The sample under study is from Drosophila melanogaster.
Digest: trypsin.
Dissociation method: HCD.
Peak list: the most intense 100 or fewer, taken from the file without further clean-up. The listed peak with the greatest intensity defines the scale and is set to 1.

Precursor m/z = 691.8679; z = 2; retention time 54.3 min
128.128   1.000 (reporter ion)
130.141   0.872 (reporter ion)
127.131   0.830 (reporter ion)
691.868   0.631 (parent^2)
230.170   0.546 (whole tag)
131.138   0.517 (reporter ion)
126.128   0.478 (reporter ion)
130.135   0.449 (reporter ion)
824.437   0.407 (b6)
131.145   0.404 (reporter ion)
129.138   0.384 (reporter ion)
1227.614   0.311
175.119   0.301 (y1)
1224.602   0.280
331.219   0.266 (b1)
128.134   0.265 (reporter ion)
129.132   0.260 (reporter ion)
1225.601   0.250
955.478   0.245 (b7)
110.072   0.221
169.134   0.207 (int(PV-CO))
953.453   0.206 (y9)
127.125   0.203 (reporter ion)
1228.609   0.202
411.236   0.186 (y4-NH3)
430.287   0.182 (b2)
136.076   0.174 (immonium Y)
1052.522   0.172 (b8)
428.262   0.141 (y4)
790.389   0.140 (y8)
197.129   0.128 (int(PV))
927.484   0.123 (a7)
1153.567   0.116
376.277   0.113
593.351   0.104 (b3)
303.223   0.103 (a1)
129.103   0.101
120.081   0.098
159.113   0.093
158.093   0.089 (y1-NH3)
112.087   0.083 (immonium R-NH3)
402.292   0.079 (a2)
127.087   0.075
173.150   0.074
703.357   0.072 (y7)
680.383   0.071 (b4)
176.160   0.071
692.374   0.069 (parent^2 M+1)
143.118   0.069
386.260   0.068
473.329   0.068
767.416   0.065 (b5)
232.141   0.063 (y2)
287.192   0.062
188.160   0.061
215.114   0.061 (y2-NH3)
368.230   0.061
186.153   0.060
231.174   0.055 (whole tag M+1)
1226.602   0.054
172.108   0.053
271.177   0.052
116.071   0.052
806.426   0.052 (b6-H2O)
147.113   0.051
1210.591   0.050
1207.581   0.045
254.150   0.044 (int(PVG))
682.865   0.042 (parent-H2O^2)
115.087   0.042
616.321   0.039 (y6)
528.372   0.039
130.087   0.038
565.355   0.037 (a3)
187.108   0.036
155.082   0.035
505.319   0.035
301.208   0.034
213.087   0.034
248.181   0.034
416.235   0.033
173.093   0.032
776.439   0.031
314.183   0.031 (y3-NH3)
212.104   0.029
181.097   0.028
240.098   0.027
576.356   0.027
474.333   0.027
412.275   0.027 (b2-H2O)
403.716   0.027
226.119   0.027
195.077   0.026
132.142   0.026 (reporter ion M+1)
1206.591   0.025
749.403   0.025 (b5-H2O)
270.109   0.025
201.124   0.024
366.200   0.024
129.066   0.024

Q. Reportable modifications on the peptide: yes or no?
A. Yes. To report: a TMT 6/10/11-plex tag on the N-terminus.

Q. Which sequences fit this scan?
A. [TMT6plex]-TVYSSGMPVGR
Estimated probability: 99%

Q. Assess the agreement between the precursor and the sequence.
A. Error -1.0 ppm vs. calculated m/z 691.8686.

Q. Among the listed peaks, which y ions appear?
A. y1, y2, y4, y6, y7, y8 and y9.

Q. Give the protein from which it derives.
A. beta-N-acetylhexosaminidase (Hexo2, Q9W3C4), residues 530 to 540.